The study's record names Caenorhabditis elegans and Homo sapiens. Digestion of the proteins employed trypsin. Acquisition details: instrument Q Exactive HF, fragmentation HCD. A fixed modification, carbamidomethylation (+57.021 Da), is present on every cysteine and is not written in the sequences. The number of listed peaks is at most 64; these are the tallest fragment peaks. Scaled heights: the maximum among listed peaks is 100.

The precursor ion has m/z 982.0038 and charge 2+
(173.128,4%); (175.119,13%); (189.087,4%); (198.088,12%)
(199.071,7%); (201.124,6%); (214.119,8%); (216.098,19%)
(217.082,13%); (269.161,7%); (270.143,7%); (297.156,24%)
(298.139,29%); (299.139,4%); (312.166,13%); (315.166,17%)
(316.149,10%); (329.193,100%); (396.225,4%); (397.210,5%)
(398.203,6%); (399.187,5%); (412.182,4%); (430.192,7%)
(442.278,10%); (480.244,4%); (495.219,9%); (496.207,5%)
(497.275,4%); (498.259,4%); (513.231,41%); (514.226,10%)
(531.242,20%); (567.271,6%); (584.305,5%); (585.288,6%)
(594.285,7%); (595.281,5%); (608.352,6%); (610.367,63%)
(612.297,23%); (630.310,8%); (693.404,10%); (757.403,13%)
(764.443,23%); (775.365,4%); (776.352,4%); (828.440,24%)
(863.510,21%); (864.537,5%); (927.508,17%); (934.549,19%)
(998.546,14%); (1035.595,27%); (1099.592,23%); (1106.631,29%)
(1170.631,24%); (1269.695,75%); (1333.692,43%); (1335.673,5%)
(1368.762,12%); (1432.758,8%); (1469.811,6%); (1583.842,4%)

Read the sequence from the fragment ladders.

Precursor record: m/z 982.0038 | charge 2+ | neutral mass 1961.993 Da.

y series from the C-terminal end, starting value H2O + H+ (19.018):
y1 175.119: +156.101 = R
y3 329.193: +154.074 = possibly G + P
y4 442.278: +113.085 = L/I
y6 610.367: +168.089 = possibly A + P
y7 757.403: +147.036 = M(+15.99)
y8 828.440: +71.037 = A
y9 927.508: +99.068 = V
y10 998.546: +71.038 = A
y11 1099.592: +101.046 = T
y12 1170.631: +71.039 = A
y13 1333.692: +163.061 = Y
y14 1432.758: +99.066 = V
From the last y ion to the whole peptide (MH+): 530.24 = an unresolved gap

b series, read from the N-terminus, beginning at a proton (1.007):
b2 217.082: +216.075 = possibly D + T, or E + S
b3 316.149: +99.067 = V
b4 430.192: +114.043 = N
b5 531.242: +101.050 = T
b6 630.310: +99.068 = V

What the steps support is <216.075>VNTVYATAVAM[+15.9949]<168.089>L<154.074>R; they leave the rest open. Read L as L or I.

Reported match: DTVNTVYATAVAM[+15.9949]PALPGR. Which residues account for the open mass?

216.075 = DT (calculated 216.075)
168.089 = PA (calculated 168.090)
154.074 = PG (calculated 154.074)
The whole peptide comes to 1961.988 Da, against 1961.993 measured.

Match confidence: 0.99
Fragment annotation:
329.193	y3
1269.695	y13-CH4SO
610.367	y6
1333.692	y13
513.231	b5-H2O
1106.631	y12-CH4SO
298.139	b3-H2O
1035.595	y11-CH4SO
828.440	y8
1170.631	y12
297.156	TVN-H2O internal
764.443	y8-CH4SO
1099.592	y11
612.297	b6-H2O
863.510	y9-CH4SO
531.242	b5
216.098	NT internal
934.549	y10-CH4SO
315.166	TVN internal
927.508	y9
998.546	y10
757.403	y7
175.119	y1
217.082	b2
312.166	y3-NH3
1368.762	y14-CH4SO
198.088	NT-H2O internal
442.278	y4
316.149	b3
693.404	y7-CH4SO
630.310	b6
1432.758	y14
214.119	VN internal
199.071	b2-H2O
430.192	b4
1469.811	y15-CH4SO
201.124	TV internal
189.087	a2
412.182	b4-H2O
173.128	TV-CO internal
775.365	b7-H2O
776.352	b7-NH3